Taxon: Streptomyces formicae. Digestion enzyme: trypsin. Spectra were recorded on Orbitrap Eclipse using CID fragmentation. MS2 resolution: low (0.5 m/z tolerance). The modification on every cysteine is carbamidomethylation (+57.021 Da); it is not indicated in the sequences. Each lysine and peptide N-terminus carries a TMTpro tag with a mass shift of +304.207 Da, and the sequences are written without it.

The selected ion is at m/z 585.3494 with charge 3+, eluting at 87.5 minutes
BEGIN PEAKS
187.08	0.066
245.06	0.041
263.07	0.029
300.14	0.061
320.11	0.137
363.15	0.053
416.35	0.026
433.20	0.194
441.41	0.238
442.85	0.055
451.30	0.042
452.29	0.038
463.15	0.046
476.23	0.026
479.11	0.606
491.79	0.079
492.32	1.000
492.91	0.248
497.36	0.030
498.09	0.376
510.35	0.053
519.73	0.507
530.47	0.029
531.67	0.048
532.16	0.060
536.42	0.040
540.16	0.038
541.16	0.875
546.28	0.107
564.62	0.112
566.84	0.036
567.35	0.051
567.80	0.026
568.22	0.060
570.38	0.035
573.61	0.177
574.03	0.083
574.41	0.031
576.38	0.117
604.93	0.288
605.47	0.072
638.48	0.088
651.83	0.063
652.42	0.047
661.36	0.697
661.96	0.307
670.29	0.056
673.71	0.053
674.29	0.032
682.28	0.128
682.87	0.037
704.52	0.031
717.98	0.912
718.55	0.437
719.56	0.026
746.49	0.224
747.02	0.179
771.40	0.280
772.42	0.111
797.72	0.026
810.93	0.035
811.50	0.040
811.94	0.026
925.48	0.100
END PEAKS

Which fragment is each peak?
263.07 y2+; 320.11 y3+; 433.20 y4+; 546.28 y5+; 674.29 y6+; 771.40 y7+; 492.32 b3++; 541.16 b4++; 604.93 b5++; 661.36 b6++; 717.98 b7++; 746.49 b8++; 245.06 y2-H2O+; 772.42 y7+ isotope

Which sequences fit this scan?
FKVPQILGED - high

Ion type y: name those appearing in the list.
y2, y3, y4, y5, y6 and y7.

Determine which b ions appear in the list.
b3, b4, b5, b6, b7 and b8.

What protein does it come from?
Aspartyl/glutamyl-tRNA(Asn/Gln) amidotransferase subunit C (gatC, A0A291QGV7), residues 89 to 98.